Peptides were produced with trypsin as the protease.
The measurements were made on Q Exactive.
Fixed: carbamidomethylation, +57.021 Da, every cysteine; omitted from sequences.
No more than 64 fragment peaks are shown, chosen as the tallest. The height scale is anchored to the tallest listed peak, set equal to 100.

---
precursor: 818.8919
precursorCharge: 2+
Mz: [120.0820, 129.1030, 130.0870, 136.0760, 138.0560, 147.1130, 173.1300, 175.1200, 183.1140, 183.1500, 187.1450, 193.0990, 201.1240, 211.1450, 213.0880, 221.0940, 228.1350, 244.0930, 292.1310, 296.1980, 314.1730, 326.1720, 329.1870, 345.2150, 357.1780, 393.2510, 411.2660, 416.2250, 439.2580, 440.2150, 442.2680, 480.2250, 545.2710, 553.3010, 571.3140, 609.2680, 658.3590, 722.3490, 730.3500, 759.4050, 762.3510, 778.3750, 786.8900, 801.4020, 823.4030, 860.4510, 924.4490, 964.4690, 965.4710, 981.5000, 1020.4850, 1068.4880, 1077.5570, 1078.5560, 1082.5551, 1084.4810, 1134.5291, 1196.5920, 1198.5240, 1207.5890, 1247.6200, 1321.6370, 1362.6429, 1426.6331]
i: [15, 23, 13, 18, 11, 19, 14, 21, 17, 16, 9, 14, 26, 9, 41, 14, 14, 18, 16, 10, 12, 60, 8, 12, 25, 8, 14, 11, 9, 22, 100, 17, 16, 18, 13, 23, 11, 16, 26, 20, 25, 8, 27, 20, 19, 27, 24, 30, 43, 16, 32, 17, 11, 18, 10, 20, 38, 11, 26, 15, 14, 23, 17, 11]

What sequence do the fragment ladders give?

The neutral mass calculated from the precursor m/z 818.8919 and charge 2+ is 1635.769 Da.

y-ion ladder, read starting at the C-terminus, from H2O plus a proton (19.018):
y1 175.1200: +156.1022 = R
y? 480.2250: +305.1050 = a gap that this step does not resolve
y? 609.2680: +129.0430 = E
y? 722.3490: +113.0810 = L/I
y? 823.4030: +101.0540 = T
y? 924.4490: +101.0460 = T
y? 1084.4810: +160.0320 = C(+57.02)
y? 1198.5240: +114.0430 = N
y? 1426.6331: +228.1091 = a gap that could be D + L/I, or E + V, or M + P
From the end of the y ladder to the whole peptide (MH+): 210.14 = a gap that could be L/I + P

Start at 1.007 (a proton) and follow the b series from the N-terminus:
b2 211.1450: +210.1377 = a gap that could be L/I + P
b3 326.1720: +115.0270 = D
b4 439.2580: +113.0860 = L/I
b5 553.3010: +114.0430 = N

Putting the steps together: <210.1377>DLNCTTLE<305.1050>R. This is not a full sequence. L = Leu or Ile.

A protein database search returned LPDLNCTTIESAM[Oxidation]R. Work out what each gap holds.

LP weighs 210.137, for the gap of 210.1377.
SAM[Oxidation] weighs 305.105, for the gap of 305.1050.
The peptide's calculated mass is 1635.760 Da.

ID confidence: 99%
Labelled peaks:
326.1720,b3
1134.5291,y10-CH4SO
1020.4850,y9-CH4SO
860.4510,y8-CH4SO
786.8900,parent-CH4SO++
730.3500,y13-CH4SO++
1198.5240,y10
762.3510,y13++
924.4490,y8
609.2680,y5
440.2150,internal PDLN
175.1200,y1
759.4050,y7-CH4SO
1084.4810,y9
823.4030,y7
553.3010,b5
480.2250,y4
1362.6429,y12-CH4SO
183.1500,a2
722.3490,y6
545.2710,y5-CH4SO
658.3590,y6-CH4SO
416.2250,y4-CH4SO
1426.6331,y12
439.2580,b4
211.1450,b2